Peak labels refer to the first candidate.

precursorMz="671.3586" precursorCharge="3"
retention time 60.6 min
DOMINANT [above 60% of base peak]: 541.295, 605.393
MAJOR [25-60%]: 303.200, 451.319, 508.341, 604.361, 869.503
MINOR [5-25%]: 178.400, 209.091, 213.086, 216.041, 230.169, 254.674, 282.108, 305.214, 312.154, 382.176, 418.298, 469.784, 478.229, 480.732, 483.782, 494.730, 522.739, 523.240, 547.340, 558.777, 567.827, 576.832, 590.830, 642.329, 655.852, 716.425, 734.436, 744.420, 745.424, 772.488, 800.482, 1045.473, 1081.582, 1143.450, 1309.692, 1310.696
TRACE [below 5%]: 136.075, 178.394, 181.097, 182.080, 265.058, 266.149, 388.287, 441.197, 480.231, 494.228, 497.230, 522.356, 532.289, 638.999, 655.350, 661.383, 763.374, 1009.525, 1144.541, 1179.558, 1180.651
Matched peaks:
451.319: y1 +K(tmtpro)
508.341: y2 +G
254.674: y2++
605.393: y3 +P
303.200: y3++
734.436: y4 +E
418.298: b1 +(tmtpro)-L
547.340: b2 +E
604.361: b3 +G
800.482: b5 +PV
1179.558: b8 +S(ph)PD
716.425: y4-H2O
869.503: b6-H3PO4
1081.582: b8-H3PO4
1180.651: b9-H3PO4
1309.692: b10-H3PO4
772.488: a5
213.086: internal PD
265.058: internal S(ph)P
312.154: internal PDV
441.197: internal PDVE
305.214: whole tag
1310.696: b10-H3PO4 isotope
Candidates:
- (tmtpro)-LEGPVS(ph)PDVEPGK(tmtpro) [confident, 99%]
Modified residues: a TMTpro tag on the N-terminus, phosphorylation on S6 and a TMTpro tag on K13 | Calculated mass: 2011.0524 Da | Mass error: +0.8 ppm | Backbone bonds with an ion: 9 of 12 | Source protein: Histone-lysine N-methyltransferase 2D (KMT2D, O14686) | Taxon: Homo sapiens | Precursor neutral mass: 2011.054 Da | Order taken from the database: P4-V5, S6-D8

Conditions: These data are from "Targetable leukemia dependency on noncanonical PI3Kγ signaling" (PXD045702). Source organism: Homo sapiens. Peptides were generated by digestion with trypsin. For these measurements the instrument was Orbitrap Fusion Lumos and fragmentation was done by HCD.